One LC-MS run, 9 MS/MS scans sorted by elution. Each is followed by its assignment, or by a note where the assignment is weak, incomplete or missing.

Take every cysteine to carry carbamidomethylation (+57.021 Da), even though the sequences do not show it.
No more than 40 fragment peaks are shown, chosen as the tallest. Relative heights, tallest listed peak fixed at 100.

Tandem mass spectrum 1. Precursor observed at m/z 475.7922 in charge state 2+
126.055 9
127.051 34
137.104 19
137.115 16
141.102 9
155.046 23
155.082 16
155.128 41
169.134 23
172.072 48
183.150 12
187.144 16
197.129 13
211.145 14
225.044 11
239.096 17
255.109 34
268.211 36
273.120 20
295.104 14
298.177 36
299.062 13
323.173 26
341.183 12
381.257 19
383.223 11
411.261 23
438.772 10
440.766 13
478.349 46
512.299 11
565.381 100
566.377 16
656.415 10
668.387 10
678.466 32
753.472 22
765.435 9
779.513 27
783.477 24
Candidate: GNTISPIIK[Label:13C(6)15N(2)] - high, 99%
Measured neutral mass: 949.570 Da
Fragment annotation: {"137.115": "y1-18", "155.046": "b2-17", "155.128": "y1", "172.072": "b2", "183.150": "internal-PI-28", "211.145": "internal-PI", "255.109": "b3-18", "268.211": "y2", "273.120": "b3", "298.177": "internal-ISP", "381.257": "y7-18^2", "411.261": "internal-ISPI", "438.772": "y8-17^2", "478.349": "y4", "565.381": "y5", "678.466": "y6", "779.513": "y7"}

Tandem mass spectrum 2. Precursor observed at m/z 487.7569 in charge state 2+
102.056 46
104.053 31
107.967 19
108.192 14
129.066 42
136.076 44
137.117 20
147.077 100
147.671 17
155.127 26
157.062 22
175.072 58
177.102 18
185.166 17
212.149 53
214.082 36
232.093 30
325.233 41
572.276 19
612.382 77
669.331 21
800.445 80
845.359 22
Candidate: SSGMSSLLGK[Label:13C(6)15N(2)] - high, 99%
Measured neutral mass: 973.499 Da
Fragment annotation: {"104.053": "imm(M)", "137.117": "y1-18", "147.077": "a2", "155.127": "y1", "157.062": "b2-18", "175.072": "b2", "212.149": "y2", "214.082": "b3-18", "232.093": "b3", "325.233": "y3", "612.382": "y6", "800.445": "y8"}

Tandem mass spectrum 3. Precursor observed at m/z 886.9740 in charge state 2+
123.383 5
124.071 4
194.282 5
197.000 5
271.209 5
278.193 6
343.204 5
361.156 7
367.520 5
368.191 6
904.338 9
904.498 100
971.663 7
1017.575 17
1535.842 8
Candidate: GLSQNQQIPQNSVTPR[Label:13C(6)] - low, 60%
Measured neutral mass: 1771.933 Da
Fragment annotation: {"278.193": "y2", "368.191": "b4-18", "904.498": "y8", "1017.575": "y9"}

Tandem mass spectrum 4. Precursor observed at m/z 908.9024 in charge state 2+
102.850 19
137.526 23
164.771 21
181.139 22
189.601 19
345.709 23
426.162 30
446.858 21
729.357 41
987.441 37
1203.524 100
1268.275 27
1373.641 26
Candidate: EEAGGGISEEEAAQYDR[Label:13C(6)] - fairly high, 90%
Measured neutral mass: 1815.790 Da
Fragment annotation: {"181.139": "y1", "426.162": "b5-18", "729.357": "y6", "987.441": "y8", "1203.524": "y10", "1373.641": "y12"}

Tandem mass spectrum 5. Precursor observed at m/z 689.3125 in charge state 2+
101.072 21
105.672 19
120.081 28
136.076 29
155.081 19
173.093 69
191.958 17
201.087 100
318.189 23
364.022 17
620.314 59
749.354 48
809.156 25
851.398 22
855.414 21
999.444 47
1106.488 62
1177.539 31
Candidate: AEAGGGWEGSASYK[Label:13C(6)15N(2)] - fairly high, 90%
Measured neutral mass: 1376.610 Da
Fragment annotation: {"136.076": "imm(Y)", "173.093": "a2", "201.087": "b2", "318.189": "y2", "620.314": "y6", "749.354": "y7", "1106.488": "y11", "1177.539": "y12"}

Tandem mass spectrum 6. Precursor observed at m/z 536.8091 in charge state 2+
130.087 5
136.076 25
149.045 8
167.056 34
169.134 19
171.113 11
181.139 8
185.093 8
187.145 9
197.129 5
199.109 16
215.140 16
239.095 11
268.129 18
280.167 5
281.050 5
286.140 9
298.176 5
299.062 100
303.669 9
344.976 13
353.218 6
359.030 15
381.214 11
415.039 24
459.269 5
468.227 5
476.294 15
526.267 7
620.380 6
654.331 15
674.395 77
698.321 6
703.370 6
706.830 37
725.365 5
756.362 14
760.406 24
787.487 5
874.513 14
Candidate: TPSLPTPPTR[Label:13C(6)] - high, 99%
Measured neutral mass: 1071.604 Da
Fragment annotation: {"171.113": "a2", "181.139": "y1", "199.109": "b2", "268.129": "b3-18", "280.167": "y5-18^2", "286.140": "b3", "298.176": "internal-PSL", "381.214": "b4-18", "459.269": "y4-17", "476.294": "y4", "674.395": "y6", "787.487": "y7", "874.513": "y8"}

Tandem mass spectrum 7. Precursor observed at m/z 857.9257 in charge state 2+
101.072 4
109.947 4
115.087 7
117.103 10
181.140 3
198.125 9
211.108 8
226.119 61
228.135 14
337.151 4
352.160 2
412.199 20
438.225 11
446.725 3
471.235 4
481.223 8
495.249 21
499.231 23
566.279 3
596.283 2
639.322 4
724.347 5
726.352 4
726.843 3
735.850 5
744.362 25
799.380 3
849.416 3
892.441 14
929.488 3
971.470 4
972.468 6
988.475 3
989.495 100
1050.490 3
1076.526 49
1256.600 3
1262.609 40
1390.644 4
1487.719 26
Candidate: VQPQWSPPAGTQPCR[Label:13C(6)] - high, 99%
Measured neutral mass: 1713.837 Da
Fragment annotation: {"101.072": "imm(Q)", "181.140": "y1", "198.125": "internal-QP-28", "211.108": "b2-17", "226.119": "internal-QP", "228.135": "b2", "412.199": "internal-PQW", "438.225": "y3", "446.725": "y8^2", "495.249": "y9^2", "499.231": "internal-PQWS", "566.279": "y4", "596.283": "internal-PQWSP", "639.322": "b5", "724.347": "y6", "726.352": "b6", "735.850": "y13-17^2", "744.362": "y13^2", "799.380": "y14-18^2", "849.416": "precursor-17^2", "892.441": "y8", "971.470": "y9-18", "972.468": "y9-17", "989.495": "y9", "1076.526": "y10", "1262.609": "y11", "1487.719": "y13"}

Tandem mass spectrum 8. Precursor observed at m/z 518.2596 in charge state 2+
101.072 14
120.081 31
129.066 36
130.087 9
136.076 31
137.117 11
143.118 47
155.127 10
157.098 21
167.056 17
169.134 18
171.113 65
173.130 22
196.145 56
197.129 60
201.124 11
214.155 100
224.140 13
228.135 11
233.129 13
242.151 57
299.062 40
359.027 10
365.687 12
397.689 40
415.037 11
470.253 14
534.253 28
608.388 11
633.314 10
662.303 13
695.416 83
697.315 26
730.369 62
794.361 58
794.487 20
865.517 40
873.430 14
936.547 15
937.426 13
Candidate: QIPYTM[Oxidation]MK[Label:13C(6)15N(2)] - low, 55%; QIPYTMM[Oxidation]K[Label:13C(6)15N(2)] - low, 45%
Measured neutral mass: 1034.505 Da
Fragment annotation (first sequence): {"101.072": "a1", "136.076": "imm(Y)", "137.117": "y1-18", "155.127": "y1", "214.155": "a2", "224.140": "b2-18", "242.151": "b2", "365.687": "y6-64^2", "397.689": "y6^2", "470.253": "y4-64", "534.253": "y4", "633.314": "y5-64", "697.315": "y5", "730.369": "y6-64", "794.361": "y6"}

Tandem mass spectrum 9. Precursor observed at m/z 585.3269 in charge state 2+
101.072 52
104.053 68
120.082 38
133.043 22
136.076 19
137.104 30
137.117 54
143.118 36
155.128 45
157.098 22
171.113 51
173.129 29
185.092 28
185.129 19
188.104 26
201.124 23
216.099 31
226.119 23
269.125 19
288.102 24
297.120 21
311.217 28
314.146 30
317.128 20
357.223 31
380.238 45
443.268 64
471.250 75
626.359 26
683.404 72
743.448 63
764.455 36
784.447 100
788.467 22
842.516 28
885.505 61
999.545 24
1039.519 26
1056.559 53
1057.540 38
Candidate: LGNTTVICGVK[Label:13C(6)15N(2)] - high, 99%
Measured neutral mass: 1168.639 Da
Fragment annotation: {"133.043": "imm(C(cam))", "137.117": "y1-18", "143.118": "a2", "155.128": "y1", "171.113": "b2", "311.217": "y3", "317.128": "internal-CGV", "471.250": "y4", "683.404": "y6", "784.447": "y7", "885.505": "y8", "999.545": "y9", "1039.519": "y10-17", "1056.559": "y10"}

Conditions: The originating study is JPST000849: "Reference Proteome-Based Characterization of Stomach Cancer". The biological material was derived from Homo sapiens. Recorded for this sample: strain: SNU-5; material: cells; health: stomach cancer; fraction: fraction 7. The digest was prepared with trypsin. Fragmentation by HCD; spectra measured on Q Exactive.